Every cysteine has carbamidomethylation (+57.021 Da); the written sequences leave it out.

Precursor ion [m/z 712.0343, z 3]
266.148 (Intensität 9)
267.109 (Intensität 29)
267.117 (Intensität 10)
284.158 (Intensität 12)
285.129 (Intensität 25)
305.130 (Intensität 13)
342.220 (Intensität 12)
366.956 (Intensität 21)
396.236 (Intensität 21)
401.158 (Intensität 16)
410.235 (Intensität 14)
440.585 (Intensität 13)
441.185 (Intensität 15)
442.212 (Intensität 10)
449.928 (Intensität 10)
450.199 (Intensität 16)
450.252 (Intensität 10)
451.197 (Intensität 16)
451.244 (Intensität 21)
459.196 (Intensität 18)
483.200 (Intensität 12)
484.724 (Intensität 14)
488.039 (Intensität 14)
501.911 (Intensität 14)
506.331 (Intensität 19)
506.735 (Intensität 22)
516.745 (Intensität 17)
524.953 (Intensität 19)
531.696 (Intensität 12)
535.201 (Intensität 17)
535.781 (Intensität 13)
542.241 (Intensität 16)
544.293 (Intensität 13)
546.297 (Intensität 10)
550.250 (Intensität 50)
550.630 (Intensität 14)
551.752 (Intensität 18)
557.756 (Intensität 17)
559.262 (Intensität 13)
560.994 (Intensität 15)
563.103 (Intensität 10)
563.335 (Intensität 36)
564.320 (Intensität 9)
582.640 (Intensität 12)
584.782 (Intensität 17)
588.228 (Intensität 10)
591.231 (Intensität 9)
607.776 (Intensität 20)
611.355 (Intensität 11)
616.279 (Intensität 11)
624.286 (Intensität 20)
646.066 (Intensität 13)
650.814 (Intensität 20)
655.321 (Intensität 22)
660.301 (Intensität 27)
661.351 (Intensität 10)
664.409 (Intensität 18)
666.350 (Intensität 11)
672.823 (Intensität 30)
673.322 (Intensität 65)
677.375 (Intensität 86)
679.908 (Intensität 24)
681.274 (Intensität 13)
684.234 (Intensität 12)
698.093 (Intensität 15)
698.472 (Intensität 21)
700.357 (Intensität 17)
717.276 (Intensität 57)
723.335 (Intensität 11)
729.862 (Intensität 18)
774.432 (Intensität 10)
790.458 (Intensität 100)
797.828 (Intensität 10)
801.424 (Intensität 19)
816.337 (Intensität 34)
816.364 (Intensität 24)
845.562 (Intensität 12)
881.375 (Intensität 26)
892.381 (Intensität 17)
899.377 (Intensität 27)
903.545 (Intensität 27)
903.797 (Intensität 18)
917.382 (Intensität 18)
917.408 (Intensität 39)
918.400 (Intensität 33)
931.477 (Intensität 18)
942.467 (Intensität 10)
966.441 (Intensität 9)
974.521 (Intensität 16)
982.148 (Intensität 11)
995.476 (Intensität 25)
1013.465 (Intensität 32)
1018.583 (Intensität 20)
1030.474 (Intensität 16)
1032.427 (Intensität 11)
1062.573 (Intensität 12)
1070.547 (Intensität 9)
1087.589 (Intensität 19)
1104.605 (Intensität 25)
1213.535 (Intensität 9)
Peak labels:
mz,ion
450.252,y3 +FQR
563.335,y4 +L
677.375,y5 +N
790.458,y6 +L
903.545,y7 +L
1104.605,y9 +SN
267.109,b2 +EH
717.276,b6
816.364,b7 +V
917.408,b8 +T
459.196,b8++
1030.474,b9 +I
559.262,b10++ +S
616.279,b11++ +N
672.823,b12++ +L
546.297,y4-NH3
1087.589,y9-NH3
544.293,y9-NH3++
483.200,b4-H2O
899.377,b8-H2O
450.199,b8-H2O++
506.735,b9-H2O++
550.250,b10-H2O++
1213.535,b11-H2O
607.776,b11-NH3++
Sequence: EHFSSEVTISNLLNLFQR - very strong, 99%
Mods: none; Chemical formula: C95H148N26O30; Calculated monoisotopic mass: 2133.0855 Da; Organism: Homo sapiens; Precursor neutral mass: 2133.081 Da; Residues whose order the peaks leave open: E1-H2, F3-E6, F16-R18

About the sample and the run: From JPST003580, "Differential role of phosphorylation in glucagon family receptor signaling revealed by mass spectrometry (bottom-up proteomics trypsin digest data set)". Sampled organism(s): Homo sapiens. Conditions of this sample: strain: FreeStyle 293-F; material: cells; treatment: vehicle (DMSO); time: 10 min. Peptides were generated by digestion with trypsin.